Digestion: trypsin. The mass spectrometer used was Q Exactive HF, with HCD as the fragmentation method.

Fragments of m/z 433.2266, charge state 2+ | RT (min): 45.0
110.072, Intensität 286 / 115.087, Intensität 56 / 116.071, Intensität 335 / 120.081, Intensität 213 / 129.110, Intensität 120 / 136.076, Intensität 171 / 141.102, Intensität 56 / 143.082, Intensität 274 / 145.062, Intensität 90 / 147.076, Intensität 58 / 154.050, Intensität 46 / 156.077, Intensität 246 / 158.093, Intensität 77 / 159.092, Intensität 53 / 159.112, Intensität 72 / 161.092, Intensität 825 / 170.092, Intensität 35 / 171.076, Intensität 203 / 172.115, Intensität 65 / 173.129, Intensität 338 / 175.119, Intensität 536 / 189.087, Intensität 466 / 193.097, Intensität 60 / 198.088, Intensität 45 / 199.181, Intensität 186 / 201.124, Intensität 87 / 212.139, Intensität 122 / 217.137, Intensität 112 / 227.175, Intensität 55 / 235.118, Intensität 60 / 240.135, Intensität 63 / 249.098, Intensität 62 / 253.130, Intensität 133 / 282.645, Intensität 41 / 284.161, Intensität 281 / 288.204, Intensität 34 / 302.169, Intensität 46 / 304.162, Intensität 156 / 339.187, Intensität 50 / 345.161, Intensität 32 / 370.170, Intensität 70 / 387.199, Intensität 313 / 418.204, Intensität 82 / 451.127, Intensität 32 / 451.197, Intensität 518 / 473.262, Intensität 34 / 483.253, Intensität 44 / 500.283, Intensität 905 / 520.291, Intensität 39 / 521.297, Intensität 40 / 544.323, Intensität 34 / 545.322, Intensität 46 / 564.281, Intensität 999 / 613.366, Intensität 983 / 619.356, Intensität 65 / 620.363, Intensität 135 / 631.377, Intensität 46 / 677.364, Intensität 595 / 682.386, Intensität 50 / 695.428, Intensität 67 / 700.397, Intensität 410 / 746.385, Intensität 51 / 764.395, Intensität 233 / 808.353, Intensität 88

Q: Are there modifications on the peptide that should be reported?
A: Yes; oxidation on M5.

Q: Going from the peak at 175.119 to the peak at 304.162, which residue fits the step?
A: The peaks are 129.043 apart, matching glutamate (E) with residue mass 129.043.

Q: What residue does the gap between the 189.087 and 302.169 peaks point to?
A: Spacing 113.082 -> leucine or isoleucine (L/I), residue mass 113.084.

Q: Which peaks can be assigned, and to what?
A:
y1	175.119
y2	304.162
y3	451.197
y4	564.281
y4²⁺	282.645
y5	677.364
y5²⁺	339.187
y6	764.395
b2	189.087
b3	302.169
y1-NH3	158.093
y3-CH4SO	387.199
y4-CH4SO	500.283
y5-CH4SO	613.366
y6-CH4SO	700.397
y6-H2O	746.385
b2-H2O	171.076
b3-H2O	284.161
a2	161.092
int SL-CO	173.129
int LL-CO	199.181
int SL	201.124
int LL	227.175

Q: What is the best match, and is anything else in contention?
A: TSLLM[Oxidation]ER, 99%

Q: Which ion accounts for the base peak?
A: The ion y4 accounts for m/z 564.281: the last 4 residues (LMER), charge 1+.

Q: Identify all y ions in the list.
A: y1, y2, y3, y4, y5 and y6.

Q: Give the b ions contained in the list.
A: b2 and b3.

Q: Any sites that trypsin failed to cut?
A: The peptide contains none.